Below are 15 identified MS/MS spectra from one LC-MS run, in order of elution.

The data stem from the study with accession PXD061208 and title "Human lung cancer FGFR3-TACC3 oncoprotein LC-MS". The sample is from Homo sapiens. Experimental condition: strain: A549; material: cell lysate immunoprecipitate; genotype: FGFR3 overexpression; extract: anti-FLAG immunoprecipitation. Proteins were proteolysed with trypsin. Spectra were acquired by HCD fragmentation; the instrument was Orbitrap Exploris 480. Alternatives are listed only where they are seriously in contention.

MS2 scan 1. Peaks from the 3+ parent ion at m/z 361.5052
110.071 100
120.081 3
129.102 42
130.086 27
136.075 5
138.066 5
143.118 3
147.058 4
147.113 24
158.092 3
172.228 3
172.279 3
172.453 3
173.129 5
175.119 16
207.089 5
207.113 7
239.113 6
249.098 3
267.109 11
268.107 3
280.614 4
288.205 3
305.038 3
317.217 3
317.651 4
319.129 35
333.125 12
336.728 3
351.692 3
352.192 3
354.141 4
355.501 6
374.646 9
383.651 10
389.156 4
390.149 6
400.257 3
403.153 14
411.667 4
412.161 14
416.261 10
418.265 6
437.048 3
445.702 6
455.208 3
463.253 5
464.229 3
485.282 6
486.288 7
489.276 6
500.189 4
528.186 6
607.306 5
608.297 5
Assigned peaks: Imm-H at 110.071, y1-H2O at 129.102, y1-NH3 at 130.086, y1 at 147.113, b7²⁺ at 412.161, b7-H2O²⁺ at 403.153, b5²⁺ at 333.125, b2 at 267.109, b6²⁺ at 383.651, b6-H2O²⁺ at 374.646, y4 at 418.265, a2 at 239.113, b4 at 528.186, precursor-H2O³⁺ at 355.501, a4 at 500.189, b3 at 354.141, b2-H2O at 249.098, y3 at 317.217, y4-H2O at 400.257
Suggested sequence: HESC[+71.0371]HTGIK (90%)

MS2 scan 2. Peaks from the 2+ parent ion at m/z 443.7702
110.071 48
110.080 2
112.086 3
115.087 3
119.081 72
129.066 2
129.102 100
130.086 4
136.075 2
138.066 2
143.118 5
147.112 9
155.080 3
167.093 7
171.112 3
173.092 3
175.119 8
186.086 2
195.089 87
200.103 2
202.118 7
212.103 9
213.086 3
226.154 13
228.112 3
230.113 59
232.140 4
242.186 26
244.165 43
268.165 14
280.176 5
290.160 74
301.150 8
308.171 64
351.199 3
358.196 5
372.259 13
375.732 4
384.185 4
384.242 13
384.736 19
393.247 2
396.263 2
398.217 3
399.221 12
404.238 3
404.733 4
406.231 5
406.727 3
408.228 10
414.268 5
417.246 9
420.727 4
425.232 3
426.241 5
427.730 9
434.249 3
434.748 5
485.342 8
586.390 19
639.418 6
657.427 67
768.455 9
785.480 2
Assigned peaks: y1-H2O at 129.102, y6 at 657.427, b2 at 230.113, y2 at 244.165, y5 at 586.390, y7-NH3²⁺ at 384.736, y3 at 372.259, y7-H2O²⁺ at 384.242, y2-H2O at 226.154, b2-H2O at 212.103, y7-NH3 at 768.455, y1 at 147.112, b3 at 301.150, y4 at 485.342, a2 at 202.118, y6-H2O at 639.418, int ATLK at 414.268, b4-H2O at 384.185, y1-NH3 at 130.086, b2-NH3 at 213.086, y7²⁺ at 393.247, y7 at 785.480
Suggested sequence: TQATLKPK (99%)
Modifications: none | Theoretical neutral mass: 885.5284 Da

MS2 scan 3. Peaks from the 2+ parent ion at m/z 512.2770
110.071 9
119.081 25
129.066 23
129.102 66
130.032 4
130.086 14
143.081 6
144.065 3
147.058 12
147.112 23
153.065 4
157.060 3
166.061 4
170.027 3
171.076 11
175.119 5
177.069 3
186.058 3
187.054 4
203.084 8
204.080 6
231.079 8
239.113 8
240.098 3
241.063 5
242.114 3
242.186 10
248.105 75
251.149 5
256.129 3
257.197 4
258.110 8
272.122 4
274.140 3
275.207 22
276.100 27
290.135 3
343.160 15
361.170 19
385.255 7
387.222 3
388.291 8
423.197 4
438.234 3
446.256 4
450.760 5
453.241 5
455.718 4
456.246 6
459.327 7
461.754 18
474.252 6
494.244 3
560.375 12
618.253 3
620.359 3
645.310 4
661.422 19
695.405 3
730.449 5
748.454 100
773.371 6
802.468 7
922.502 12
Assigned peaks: y7 at 748.454, a2 at 248.105, y1-H2O at 129.102, b2 at 276.100, y1 at 147.112, y2 at 275.207, y6 at 661.422, int STTA at 361.170, y8²⁺ at 461.754, y1-NH3 at 130.086, y5 at 560.375, y8 at 922.502, int LK at 242.186, y3 at 388.291, y4 at 459.327, y7-H2O at 730.449, y8-NH3²⁺ at 453.241, y2-H2O at 257.197, int STT-H2O at 272.122, int TTA-H2O at 256.129, int STT at 290.135, int TTAL at 387.222, b6-H2O at 618.253, int TTA at 274.140
Suggested sequence: TC[+71.0371]STTALKK (90%)

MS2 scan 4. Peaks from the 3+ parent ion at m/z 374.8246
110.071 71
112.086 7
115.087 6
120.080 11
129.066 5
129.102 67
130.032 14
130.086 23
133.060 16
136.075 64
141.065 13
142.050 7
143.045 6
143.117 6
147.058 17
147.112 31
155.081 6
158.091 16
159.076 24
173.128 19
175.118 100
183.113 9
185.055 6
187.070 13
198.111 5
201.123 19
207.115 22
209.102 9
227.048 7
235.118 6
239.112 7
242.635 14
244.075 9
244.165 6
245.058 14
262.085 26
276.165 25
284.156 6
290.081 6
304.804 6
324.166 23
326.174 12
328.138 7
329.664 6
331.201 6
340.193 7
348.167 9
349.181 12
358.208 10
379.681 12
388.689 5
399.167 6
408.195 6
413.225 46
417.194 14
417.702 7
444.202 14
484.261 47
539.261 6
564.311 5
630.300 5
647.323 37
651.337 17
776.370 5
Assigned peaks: y1 at 175.118, Imm-H at 110.071, Imm-Y at 136.075, y4 at 484.261, y3 at 413.225, y5 at 647.323, a2 at 262.085, y2 at 276.165, int GE-CO at 159.076, y5²⁺ at 324.166, y3²⁺ at 207.115, y1-NH3 at 158.091, y7²⁺ at 417.194, y4²⁺ at 242.635, int GE at 187.070, y6-H2O²⁺ at 379.681, int AH at 209.102, int HT at 239.112, Imm-R-NH3 at 112.086, b2 at 290.081, y7-H2O²⁺ at 408.195, y5-NH3 at 630.300, y6²⁺ at 388.689, y3-H2O²⁺ at 198.111, y6 at 776.370
Suggested sequence: DC[+71.0371]GEYAHTR (90%)

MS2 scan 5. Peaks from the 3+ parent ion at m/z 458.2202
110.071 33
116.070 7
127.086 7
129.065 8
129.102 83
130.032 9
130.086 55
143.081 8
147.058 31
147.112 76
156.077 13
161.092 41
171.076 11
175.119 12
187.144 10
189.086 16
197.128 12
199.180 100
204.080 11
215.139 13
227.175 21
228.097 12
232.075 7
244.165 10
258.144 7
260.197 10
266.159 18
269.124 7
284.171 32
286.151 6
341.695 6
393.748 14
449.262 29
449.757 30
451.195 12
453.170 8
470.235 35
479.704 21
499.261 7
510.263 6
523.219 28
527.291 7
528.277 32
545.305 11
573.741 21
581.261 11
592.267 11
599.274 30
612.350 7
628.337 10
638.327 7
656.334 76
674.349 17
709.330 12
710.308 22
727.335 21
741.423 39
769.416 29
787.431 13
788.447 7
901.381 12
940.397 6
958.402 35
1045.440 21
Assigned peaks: a2 at 199.180, y1-H2O at 129.102, y1 at 147.112, y1-NH3 at 130.086, int TS-CO at 161.092, y8 at 958.402, y4 at 470.235, Imm-H at 110.071, y2 at 284.171, y5 at 599.274, y9²⁺ at 523.219, y6-NH3 at 710.308, y10²⁺ at 573.741, y6 at 727.335, y8²⁺ at 479.704, b2 at 227.175, y9 at 1045.440, y2-H2O at 266.159, int TS at 189.086, int LT at 215.139, y7²⁺ at 451.195, int LT-H2O at 197.128, y6-H2O at 709.330, y7 at 901.381, y5-H2O at 581.261, int GC[+71.0371]-CO at 204.080, int TS-H2O at 171.076, int LT-CO at 187.144, int EGEH at 453.170, int GC[+71.0371] at 232.075, y8-H2O at 940.397
Suggested sequence: LLTSGC[+71.0371]QEGEHK (90%)

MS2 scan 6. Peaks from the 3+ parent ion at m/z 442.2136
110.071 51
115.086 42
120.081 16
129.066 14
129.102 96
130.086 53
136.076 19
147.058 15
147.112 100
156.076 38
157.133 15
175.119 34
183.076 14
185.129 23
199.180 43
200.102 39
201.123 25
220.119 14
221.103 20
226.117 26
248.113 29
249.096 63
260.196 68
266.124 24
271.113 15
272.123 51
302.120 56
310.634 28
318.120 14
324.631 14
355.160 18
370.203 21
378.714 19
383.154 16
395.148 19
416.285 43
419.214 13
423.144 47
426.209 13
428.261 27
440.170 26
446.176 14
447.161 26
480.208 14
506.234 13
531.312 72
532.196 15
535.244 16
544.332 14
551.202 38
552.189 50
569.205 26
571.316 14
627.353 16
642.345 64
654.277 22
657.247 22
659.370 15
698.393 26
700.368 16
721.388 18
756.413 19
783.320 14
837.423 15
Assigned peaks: y1 at 147.112, y1-H2O at 129.102, y5 at 531.312, y2 at 260.196, y6-NH3 at 642.345, b2-NH3 at 249.096, y1-NH3 at 130.086, Imm-H at 110.071, int DGV at 272.123, b4-NH3 at 552.189, b3-NH3 at 423.144, y4 at 416.285, b4-H2O at 551.202, b2-H2O at 248.113, int PQ at 226.117, b3 at 440.170, b2 at 266.124, y7-NH3²⁺ at 370.203, y7²⁺ at 378.714, int EPQ at 355.160, y6 at 659.370, b7-H2O²⁺ at 446.176, b5-H2O²⁺ at 324.631
Suggested sequence: QHC[+71.0371]EPQDGVIK (90%)

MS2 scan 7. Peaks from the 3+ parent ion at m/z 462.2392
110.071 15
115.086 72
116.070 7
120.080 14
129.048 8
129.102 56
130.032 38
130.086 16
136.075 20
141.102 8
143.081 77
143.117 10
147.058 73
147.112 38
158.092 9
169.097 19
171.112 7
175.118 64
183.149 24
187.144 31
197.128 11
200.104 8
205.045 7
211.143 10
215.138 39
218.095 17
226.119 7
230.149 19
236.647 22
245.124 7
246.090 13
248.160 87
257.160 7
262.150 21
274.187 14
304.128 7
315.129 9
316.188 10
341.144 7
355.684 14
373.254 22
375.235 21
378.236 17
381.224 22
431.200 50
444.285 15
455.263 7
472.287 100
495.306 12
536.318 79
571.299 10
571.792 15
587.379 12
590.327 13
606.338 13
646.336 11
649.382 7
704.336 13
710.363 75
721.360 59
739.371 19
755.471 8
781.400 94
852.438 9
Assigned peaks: y4 at 472.287, y1 at 175.118, b6-H2O at 721.360, a2 at 215.138, y4²⁺ at 236.647, b3-H2O at 381.224, y2 at 262.150, y3 at 375.235, b6 at 739.371, y9²⁺ at 571.792, b5-H2O at 606.338, int IRPQ at 495.306, y5 at 646.336, y1-NH3 at 158.092, y2-NH3 at 245.124, int PQD at 341.144, y4-NH3 at 455.263
Suggested sequence: EIRPQDC[+71.0371]PISR (90%)

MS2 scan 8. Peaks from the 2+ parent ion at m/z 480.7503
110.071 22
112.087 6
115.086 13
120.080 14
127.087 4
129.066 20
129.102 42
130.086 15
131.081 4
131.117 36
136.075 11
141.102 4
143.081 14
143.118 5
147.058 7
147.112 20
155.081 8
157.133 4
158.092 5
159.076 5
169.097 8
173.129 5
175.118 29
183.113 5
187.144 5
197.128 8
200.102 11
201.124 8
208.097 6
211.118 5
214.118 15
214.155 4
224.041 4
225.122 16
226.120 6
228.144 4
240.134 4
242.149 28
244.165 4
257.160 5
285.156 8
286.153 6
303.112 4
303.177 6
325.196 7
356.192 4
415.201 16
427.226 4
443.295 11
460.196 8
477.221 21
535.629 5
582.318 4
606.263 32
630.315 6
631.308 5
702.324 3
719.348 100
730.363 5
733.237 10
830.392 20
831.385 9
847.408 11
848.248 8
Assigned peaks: y5 at 719.348, y4 at 606.263, y1 at 175.118, b2 at 242.149, y3 at 477.221, b2-NH3 at 225.122, y6-H2O²⁺ at 415.201, y6 at 847.408, y3-NH3 at 460.196, y2 at 303.177, y2-NH3 at 286.153, Imm-R-NH3 at 112.087, y1-NH3 at 158.092, a2 at 214.155, int C[+71.0371]Q at 303.112, y5-NH3 at 702.324
Suggested sequence: LQLEC[+71.0371]QR (90%)

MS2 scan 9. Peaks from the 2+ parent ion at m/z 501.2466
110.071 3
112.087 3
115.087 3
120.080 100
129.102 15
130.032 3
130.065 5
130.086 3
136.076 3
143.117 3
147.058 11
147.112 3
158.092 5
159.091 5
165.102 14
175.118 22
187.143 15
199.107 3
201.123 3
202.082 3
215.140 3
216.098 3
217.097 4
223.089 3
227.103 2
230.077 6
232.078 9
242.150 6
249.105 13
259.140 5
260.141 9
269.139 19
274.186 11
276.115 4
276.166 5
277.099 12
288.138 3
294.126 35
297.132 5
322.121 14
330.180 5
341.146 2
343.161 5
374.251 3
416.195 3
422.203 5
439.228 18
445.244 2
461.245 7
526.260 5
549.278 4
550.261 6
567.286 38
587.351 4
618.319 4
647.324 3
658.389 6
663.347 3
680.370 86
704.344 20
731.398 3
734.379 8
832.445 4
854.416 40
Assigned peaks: Imm-F at 120.080, y5 at 680.370, y6 at 854.416, y4 at 567.286, a2 at 294.126, y1 at 175.118, y3 at 439.228, b2 at 322.121, int C[+71.0371]L-CO at 260.141, y4-NH3 at 550.261, int LQ at 242.150, y3-NH3 at 422.203, y1-NH3 at 158.092, y2-NH3 at 259.140, y2 at 276.166, y4-H2O at 549.278, Imm-Y at 136.076, y5-NH3 at 663.347, int C[+71.0371]LQ at 416.195, int C[+71.0371]L at 288.138, Imm-R-NH3 at 112.087
Suggested sequence: FC[+71.0371]LQYTR (90%)

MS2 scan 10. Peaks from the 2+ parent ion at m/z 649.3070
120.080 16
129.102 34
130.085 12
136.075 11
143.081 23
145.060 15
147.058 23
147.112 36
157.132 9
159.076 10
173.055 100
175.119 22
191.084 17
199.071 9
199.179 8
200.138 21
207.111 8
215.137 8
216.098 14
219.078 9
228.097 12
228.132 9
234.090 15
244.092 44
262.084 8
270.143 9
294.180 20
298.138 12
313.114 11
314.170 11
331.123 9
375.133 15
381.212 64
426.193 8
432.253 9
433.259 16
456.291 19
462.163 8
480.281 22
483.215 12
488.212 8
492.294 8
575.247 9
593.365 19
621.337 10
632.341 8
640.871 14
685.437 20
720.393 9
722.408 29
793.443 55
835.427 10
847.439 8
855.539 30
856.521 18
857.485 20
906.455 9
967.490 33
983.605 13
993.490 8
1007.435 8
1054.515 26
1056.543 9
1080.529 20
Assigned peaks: b2 at 173.055, y3 at 381.212, y7 at 793.443, b3 at 244.092, y1 at 147.112, y1-H2O at 129.102, y8 at 967.490, y6 at 722.408, y9 at 1054.515, y4 at 480.281, y2 at 294.180, y5 at 593.365, Imm-F at 120.080, int SC[+71.0371]-CO at 234.090, a2 at 145.060, int C[+71.0371]AE at 375.133, a3 at 216.098, y1-NH3 at 130.085, b4-H2O at 313.114, int AEL at 314.170, int AS at 159.076, b4 at 331.123, int SC[+71.0371] at 262.084, int SC[+71.0371]AE at 462.163
Suggested sequence: DGASC[+71.0371]AELVSFK (90%)

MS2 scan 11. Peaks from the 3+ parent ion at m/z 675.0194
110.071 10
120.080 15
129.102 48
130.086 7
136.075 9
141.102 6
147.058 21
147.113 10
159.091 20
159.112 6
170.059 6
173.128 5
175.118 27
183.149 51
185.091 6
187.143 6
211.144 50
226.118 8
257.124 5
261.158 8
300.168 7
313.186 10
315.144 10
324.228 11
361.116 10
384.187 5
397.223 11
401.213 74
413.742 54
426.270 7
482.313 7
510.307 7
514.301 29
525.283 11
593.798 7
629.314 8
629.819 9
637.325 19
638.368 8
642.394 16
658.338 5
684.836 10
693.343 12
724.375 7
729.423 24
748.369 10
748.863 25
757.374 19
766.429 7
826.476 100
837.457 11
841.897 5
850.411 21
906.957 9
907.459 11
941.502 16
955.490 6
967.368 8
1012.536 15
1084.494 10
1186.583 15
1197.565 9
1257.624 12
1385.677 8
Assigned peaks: y7 at 826.476, y3 at 401.213, y7²⁺ at 413.742, a2 at 183.149, b2 at 211.144, y4 at 514.301, y1 at 175.118, y13-NH3²⁺ at 748.863, y6 at 729.423, y14²⁺ at 850.411, Imm-W at 159.091, y16³⁺ at 637.325, y13²⁺ at 757.374, y5 at 642.394, y8 at 941.502, y9 at 1012.536, y10 at 1186.583, y12²⁺ at 693.343, y11 at 1257.624, int PLW at 397.223, b3 at 324.228, b7 at 837.457, y15²⁺ isotope at 907.459, int PLWQ at 525.283, y5-NH3²⁺ at 313.186, int WQ at 315.144, int C[+71.0371]AD at 361.116, y12-NH3²⁺ at 684.836, y13-H2O²⁺ at 748.369, y15²⁺ at 906.957, b10 at 1197.565, y11²⁺ isotope at 629.819, y11²⁺ at 629.314, b5 at 638.368, y12 at 1385.677, int PSKI at 426.270, b4 at 510.307, b6 at 766.429, a4 at 482.313, int PLWQQA at 724.375, y10²⁺ at 593.798, int LW at 300.168, int PS at 185.091, y16²⁺ at 955.490, int QQ at 257.124, y14-NH3²⁺ at 841.897, y3-NH3 at 384.187
Suggested sequence: LPLWQQAC[+71.0371]ADPSKIPER (90%)

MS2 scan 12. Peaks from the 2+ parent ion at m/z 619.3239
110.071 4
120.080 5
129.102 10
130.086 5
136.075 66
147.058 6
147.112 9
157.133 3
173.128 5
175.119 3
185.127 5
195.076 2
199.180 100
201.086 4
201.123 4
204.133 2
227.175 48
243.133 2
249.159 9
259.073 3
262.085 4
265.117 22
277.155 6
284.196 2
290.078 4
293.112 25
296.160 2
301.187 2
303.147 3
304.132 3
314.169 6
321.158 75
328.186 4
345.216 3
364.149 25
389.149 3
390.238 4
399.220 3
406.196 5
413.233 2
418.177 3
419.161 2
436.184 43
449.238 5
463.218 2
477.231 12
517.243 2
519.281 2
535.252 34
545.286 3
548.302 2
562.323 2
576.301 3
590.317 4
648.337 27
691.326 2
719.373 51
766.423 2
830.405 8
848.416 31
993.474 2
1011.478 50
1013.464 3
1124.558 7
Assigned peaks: a2 at 199.180, y2 at 321.158, Imm-Y at 136.075, y6 at 719.373, y8 at 1011.478, b2 at 227.175, y3 at 436.184, y4 at 535.252, y7 at 848.416, y5 at 648.337, int YE at 293.112, int YEA at 364.149, int YE-CO at 265.117, int LYEA at 477.231, y1-H2O at 129.102, y1 at 147.112, int LY-CO at 249.159, y7-H2O at 830.405, y9 at 1124.558, int EAL at 314.169, int LY at 277.155, int AL at 185.127, y1-NH3 at 130.086, int LYE at 406.196, int LVD at 328.186, b3 at 390.238, int DC[+71.0371]-CO at 262.085, int DC[+71.0371] at 290.078, b5 at 590.317, int EA at 201.086, int AL-CO at 157.133, int ALVD at 399.220, y3-H2O at 418.177, int VDC[+71.0371] at 389.149, y2-H2O at 303.147, y2-NH3 at 304.132, y3-NH3 at 419.161, y4-H2O at 517.243, a5 at 562.323, b4 at 519.281, int ALV at 284.196, y8-H2O at 993.474, int EAL-H2O at 296.160
Suggested sequence: LLYEALVDC[+71.0371]K (90%)

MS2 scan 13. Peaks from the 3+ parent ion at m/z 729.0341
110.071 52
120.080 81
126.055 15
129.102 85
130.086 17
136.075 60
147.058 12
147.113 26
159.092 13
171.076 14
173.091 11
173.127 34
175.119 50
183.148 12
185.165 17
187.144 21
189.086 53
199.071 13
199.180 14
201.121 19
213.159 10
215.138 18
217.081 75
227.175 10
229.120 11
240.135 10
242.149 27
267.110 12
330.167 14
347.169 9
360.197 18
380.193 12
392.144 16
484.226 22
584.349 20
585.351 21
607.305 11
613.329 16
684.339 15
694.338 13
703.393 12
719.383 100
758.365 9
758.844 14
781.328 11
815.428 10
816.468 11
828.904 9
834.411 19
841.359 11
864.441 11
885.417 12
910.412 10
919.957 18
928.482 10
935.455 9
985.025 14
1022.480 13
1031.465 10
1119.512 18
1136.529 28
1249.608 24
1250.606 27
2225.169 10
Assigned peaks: y6 at 719.383, Imm-F at 120.080, b2 at 217.081, a2 at 189.086, Imm-H at 110.071, y1 at 175.119, y10 at 1136.529, int IQ at 242.149, y11 isotope at 1250.606, y11 at 1249.608, y7 at 834.411, y16-NH3²⁺ at 919.957, y6²⁺ at 360.197, y10-NH3 at 1119.512, int VL-CO at 185.165, y17²⁺ at 985.025, b3 at 330.167, y9 at 1022.480, b2-H2O at 199.071, int LEH at 380.193, int EH at 267.110, y15²⁺ at 864.441, int VL at 213.159, y16²⁺ at 928.482, y8 at 935.455, y13²⁺ at 758.365
Suggested sequence: SEIQVLEHLNSTDPNSVFR (99%)
Modifications: none | Theoretical neutral mass: 2184.0811 Da

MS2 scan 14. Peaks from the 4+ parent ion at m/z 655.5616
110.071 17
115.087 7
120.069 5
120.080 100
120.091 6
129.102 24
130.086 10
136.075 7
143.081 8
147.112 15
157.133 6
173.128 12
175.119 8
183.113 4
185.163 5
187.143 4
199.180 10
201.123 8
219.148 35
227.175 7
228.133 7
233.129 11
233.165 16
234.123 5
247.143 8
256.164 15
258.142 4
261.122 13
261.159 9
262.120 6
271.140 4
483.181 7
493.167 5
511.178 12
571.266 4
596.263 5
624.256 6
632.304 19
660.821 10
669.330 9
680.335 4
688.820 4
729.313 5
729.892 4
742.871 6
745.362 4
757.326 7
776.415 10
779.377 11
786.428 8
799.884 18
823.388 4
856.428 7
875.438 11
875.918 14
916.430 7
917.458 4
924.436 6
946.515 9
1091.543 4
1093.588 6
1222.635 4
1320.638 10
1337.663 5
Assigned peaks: Imm-F at 120.080, a2 at 219.148, y1-H2O at 129.102, y5 at 632.304, Imm-H at 110.071, y1 at 147.112, y2-NH3 at 261.122, int EEDH at 511.178, y6 at 779.377, y1-NH3 at 130.086, b2 at 247.143, Imm-Y at 136.075, int IN at 228.133, y7 at 916.430, y11²⁺ at 688.820, y12²⁺ at 745.362
Suggested sequence: FVEEDHIPYINAFQHFPEQMK (90%)
Modifications: none | Theoretical neutral mass: 2618.2264 Da
Further peaks fit a co-eluting peptide: AALLNFDEFAVSKDGIEK (3+, m/z 656.34): b2 at 143.081, b3 at 256.164, y7 at 776.415, y9 at 946.515, y10 at 1093.588, y11 at 1222.635

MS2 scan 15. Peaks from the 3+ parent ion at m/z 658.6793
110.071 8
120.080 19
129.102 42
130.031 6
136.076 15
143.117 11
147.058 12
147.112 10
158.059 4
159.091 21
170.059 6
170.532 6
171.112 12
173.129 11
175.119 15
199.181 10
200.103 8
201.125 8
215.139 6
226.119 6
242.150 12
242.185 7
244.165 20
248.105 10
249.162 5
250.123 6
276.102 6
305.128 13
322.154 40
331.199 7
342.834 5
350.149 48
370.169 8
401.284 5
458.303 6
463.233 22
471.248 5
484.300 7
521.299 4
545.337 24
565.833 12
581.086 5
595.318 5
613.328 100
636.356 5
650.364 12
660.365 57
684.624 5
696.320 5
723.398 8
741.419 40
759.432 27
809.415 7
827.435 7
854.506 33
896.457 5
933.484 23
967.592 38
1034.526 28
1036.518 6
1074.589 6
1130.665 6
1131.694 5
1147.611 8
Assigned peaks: y6 at 660.365, y7-H2O at 741.419, y9 at 1034.526, y7 at 759.432, y5 at 545.337, y8 at 933.484, y1 at 175.119, b2 at 171.112, b3 at 242.150, a2 at 143.117, y10 at 1147.611, b9-H2O at 809.415, b9 at 827.435, y4 at 458.303, y3 at 401.284, b8-H2O at 696.320
Suggested sequence: GLAQADGTLITC[+71.0371]VDSGILR (90%)